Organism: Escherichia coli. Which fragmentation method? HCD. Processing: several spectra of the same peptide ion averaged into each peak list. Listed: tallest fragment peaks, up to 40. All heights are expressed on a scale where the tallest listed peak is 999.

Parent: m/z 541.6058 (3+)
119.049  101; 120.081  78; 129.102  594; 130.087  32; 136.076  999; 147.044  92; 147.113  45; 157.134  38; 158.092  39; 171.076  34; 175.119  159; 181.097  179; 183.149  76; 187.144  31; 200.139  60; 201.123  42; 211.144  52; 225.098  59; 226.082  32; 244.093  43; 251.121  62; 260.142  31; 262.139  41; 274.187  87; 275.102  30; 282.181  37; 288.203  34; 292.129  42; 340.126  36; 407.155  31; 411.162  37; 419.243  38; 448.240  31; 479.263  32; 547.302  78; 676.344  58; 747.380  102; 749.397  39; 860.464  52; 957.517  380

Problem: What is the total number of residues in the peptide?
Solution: 13 residues in total.

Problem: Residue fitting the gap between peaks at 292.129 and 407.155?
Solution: The difference is 115.026, which corresponds to aspartate (D), residue mass 115.027.

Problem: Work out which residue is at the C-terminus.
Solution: Arginine [R].

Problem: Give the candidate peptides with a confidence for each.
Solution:
1) YQDMKPLAEQMLR (99%)

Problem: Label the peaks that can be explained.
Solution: immonium Y = 136.08; y1-NH3 = 158.09; y1 = 175.12; int(PL-CO) = 183.15; int(PL) = 211.14; int(QD) = 244.09; int(MK) = 260.14; b2-NH3 = 275.10; int(PLA) = 282.18; y2 = 288.20; b2 = 292.13; b3 = 407.16; y3 = 419.24; y8^2+ = 479.26; y4 = 547.30; y5 = 676.34; y6 = 747.38; y7 = 860.46; y8 = 957.52